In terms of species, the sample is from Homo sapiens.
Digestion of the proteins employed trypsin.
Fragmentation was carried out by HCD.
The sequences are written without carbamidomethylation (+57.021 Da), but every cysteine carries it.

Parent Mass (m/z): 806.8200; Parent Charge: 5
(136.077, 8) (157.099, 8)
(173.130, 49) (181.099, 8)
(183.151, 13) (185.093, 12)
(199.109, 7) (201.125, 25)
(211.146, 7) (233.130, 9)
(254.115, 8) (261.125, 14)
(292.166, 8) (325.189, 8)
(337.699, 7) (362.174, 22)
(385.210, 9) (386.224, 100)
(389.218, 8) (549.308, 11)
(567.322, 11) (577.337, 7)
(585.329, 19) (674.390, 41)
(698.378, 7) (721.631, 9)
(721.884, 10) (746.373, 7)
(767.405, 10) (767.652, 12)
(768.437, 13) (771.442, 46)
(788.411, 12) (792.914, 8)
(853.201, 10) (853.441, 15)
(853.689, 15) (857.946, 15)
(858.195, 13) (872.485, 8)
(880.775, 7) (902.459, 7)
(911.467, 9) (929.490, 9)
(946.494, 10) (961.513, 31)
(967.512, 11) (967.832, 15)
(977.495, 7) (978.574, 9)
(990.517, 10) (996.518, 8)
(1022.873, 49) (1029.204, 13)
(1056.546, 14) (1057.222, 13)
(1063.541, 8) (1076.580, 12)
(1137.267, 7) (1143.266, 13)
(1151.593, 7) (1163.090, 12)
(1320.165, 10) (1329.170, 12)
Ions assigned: 577.337 is y5 | 674.390 is y6 | 337.699 is y6^2 | 771.442 is y7 | 386.224 is y7^2 | 872.485 is y8 | 1076.580 is y10 | 911.467 is y17^2 | 996.518 is y19^2 | 967.512 is y28^3 | 201.125 is b2 | 585.329 is b6 | 946.494 is b9 | 698.378 is y13-H2O^2 | 902.459 is y17-H2O^2 | 567.322 is b6-H2O | 173.130 is a2 | 157.099 is VG internal | 181.099 is TP-H2O internal | 183.151 is PI-CO internal | 185.093 is SP internal | 199.109 is TP internal | 211.146 is PI internal | 233.130 is PY-CO internal | 261.125 is PY internal | 362.174 is PYT internal | 385.210 is SSPI internal | 136.077 is immonium Y
Best candidate: TVSSPIPYTPSPSSSRPISPGLSYASHTVGFTPPTSLTR
Confidence in the match: 90%
Modified residues: none
Precursor mass error: +3.8 ppm
Explained intensity: 53%
Bond coverage: 11 of 38
Source protein: Coiled-coil domain-containing protein 6 (CCDC6, Q16204)
Species: Homo sapiens
Precursor neutral mass: 4029.064 Da
Residues whose order the peaks leave open: T1-V2, S3-I6, P7-T9, P10-S11, P12-P20, G21-L22, S23-V29, G30-F31, T35-R39